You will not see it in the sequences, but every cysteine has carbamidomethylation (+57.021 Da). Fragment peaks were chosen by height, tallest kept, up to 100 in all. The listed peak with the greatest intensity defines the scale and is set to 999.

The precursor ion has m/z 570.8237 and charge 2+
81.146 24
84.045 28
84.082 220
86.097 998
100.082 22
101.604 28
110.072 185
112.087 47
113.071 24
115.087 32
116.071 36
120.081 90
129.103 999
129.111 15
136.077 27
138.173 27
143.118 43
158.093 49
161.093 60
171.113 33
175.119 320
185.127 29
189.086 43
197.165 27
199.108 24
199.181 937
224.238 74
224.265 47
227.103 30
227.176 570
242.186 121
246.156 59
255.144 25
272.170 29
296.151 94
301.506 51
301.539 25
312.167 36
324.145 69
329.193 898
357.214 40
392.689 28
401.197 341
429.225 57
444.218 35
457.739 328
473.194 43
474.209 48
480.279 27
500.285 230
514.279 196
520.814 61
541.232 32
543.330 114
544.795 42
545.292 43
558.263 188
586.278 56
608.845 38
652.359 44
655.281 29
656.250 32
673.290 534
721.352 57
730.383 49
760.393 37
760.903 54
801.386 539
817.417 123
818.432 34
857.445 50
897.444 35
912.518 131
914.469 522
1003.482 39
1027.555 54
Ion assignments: 84.082 -> imm(K-NH3) | 86.097 -> imm(L/I) | 112.087 -> imm(R-NH3) | 158.093 -> y1-NH3+ | 175.119 -> y1+ | 199.181 -> a2+ | 227.176 -> b2+ | 242.186 -> int. LK | 255.144 -> y2-NH3+ | 272.170 -> y2+ | 312.167 -> y3-NH3+ | 329.193 -> y3+ | 357.214 -> int. LKD | 401.197 -> y7++ | 444.218 -> y4+ | 457.739 -> y8++ | 514.279 -> y9++ | 541.232 -> y5-NH3+ | 558.263 -> y5+ | 655.281 -> y6-H2O+ | 673.290 -> y6+ | 801.386 -> y7+ | 897.444 -> y8-NH3+ | 914.469 -> y8+ | 1027.555 -> y9+
Proposed sequence: LLLKDNDGPR 99%
Formula: C49H85N15O16
Explained intensity: 66%
Order not fixed by the main ion series: none

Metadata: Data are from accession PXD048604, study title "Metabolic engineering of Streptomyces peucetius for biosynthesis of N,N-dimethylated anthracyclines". Sample organism: Streptomyces peucetius subsp. caesius. The peptides come from proteins digested with trypsin. How were the spectra acquired? On Q Exactive HF, using HCD.